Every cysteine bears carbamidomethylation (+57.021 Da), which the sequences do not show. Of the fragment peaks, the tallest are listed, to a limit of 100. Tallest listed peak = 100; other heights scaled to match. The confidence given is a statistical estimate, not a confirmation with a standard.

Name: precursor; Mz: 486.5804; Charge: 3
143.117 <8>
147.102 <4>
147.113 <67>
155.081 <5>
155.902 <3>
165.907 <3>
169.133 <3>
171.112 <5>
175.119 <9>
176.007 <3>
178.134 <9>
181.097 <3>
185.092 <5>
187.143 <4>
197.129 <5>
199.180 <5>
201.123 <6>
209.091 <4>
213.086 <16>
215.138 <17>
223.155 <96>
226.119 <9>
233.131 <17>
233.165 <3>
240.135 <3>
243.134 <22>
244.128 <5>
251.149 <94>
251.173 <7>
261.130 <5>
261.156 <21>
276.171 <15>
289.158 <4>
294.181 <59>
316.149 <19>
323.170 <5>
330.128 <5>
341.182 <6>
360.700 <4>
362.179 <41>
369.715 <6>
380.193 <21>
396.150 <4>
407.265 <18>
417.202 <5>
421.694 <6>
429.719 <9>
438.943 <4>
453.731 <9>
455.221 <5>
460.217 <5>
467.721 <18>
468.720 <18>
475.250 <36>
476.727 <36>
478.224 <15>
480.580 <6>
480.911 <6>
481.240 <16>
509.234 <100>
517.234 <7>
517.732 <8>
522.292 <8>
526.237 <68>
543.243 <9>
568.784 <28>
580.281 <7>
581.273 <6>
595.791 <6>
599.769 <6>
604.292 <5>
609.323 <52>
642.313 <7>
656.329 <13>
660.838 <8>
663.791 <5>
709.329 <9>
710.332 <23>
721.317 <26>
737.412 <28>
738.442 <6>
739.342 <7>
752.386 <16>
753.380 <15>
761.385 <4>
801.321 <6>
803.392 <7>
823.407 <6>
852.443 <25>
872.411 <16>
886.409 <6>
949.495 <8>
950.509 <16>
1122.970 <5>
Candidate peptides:
1) HIEEPDKSDIFK (prob. 0.99)
Modifications: none
Calculated monoisotopic mass: 1456.7198 Da
Error: -0.3 ppm
Share of listed intensity explained: 66%
Bond coverage: 11 of 11
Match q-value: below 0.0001
Protein match: Flagellar motor stator protein MotA (B9G79_03130, A0A1Z3N593)
Peak labels:
509.234 → b4
223.155 → a2
251.149 → b2
526.237 → b9 2+
147.113 → y1
294.181 → y2
609.323 → y5
362.179 → b3-H2O
475.250 → y8 2+
737.412 → y6
721.317 → b6
852.443 → y7
243.134 → IE internal
380.193 → b3
316.149 → SDI internal
468.720 → b8 2+
407.265 → y3
215.138 → IE-CO internal
481.240 → a4
213.086 → PD internal
276.171 → y2-H2O
543.243 → PDKSD internal
517.732 → b9-NH3 2+
522.292 → y4
660.838 → y11 2+
949.495 → y8
517.234 → b9-H2O 2+
480.911 → p-NH3 3+
595.791 → y10-NH3 2+
480.580 → p-H2O 3+
341.182 → PDK internal
244.128 → DK internal
604.292 → y10 2+
185.092 → PD-CO internal
460.217 → b8-NH3 2+
360.700 → y6-NH3 2+

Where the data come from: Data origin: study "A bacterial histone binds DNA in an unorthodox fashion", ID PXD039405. Proteins were subjected to digestion with trypsin. Fragmentation: HCD.